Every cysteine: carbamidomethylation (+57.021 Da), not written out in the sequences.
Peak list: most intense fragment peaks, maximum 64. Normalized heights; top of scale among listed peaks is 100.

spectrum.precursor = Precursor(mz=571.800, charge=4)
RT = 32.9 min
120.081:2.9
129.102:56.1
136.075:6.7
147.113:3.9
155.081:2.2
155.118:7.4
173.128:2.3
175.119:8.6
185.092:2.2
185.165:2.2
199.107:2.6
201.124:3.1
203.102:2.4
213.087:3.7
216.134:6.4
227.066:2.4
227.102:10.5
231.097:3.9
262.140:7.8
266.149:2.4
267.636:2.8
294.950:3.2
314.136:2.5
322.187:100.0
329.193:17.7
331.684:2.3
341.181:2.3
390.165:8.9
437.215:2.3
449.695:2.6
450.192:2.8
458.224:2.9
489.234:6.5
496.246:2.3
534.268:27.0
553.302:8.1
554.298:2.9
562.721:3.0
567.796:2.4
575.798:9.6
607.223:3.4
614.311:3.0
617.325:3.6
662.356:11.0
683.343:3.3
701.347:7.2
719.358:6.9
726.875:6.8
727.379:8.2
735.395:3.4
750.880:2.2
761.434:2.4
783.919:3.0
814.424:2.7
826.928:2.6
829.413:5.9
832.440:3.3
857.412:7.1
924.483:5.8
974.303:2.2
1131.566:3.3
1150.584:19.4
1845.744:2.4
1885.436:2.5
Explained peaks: [(120.081, "imm F"), (136.075, "imm Y"), (173.128, "SL-CO internal"), (175.119, "y(1)"), (185.092, "PD-CO internal"), (199.107, "PE-CO internal"), (201.124, "SL internal"), (203.102, "TT internal"), (213.087, "PD internal"), (216.134, "SK internal"), (227.102, "PE internal"), (231.097, "TE internal"), (267.636, "y(4)²⁺"), (322.187, "y(2)"), (331.684, "y(5)²⁺"), (341.181, "KPD internal"), (390.165, "PEY internal"), (437.215, "y(3)"), (489.234, "PEYV internal"), (534.268, "y(4)"), (567.796, "b(11)²⁺"), (575.798, "y(9)²⁺"), (614.311, "b(6)-H2O"), (617.325, "PEYVK internal"), (662.356, "y(5)"), (701.347, "b(7)-H2O"), (719.358, "b(7)"), (726.875, "y(12)²⁺"), (727.379, "y(12)²⁺ iso1"), (761.434, "y(6)"), (814.424, "b(8)-H2O"), (826.928, "y(14)²⁺"), (832.440, "b(8)"), (924.483, "y(7)"), (1150.584, "y(9)")]
Peptide call: KATETTSLSSKPEYVKPDFR
Confidence: confident, 99%
Modified residues: none
Molecular formula: C101H162N26O34
Backbone bonds with an ion: 11 of 19
Taxon: Homo sapiens
Residues whose order the peaks leave open: K1-T6, S9-K11, P12-E13

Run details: The sample under study is from Homo sapiens. Enzymatic digestion was performed using trypsin. MS2 fragmentation method: HCD.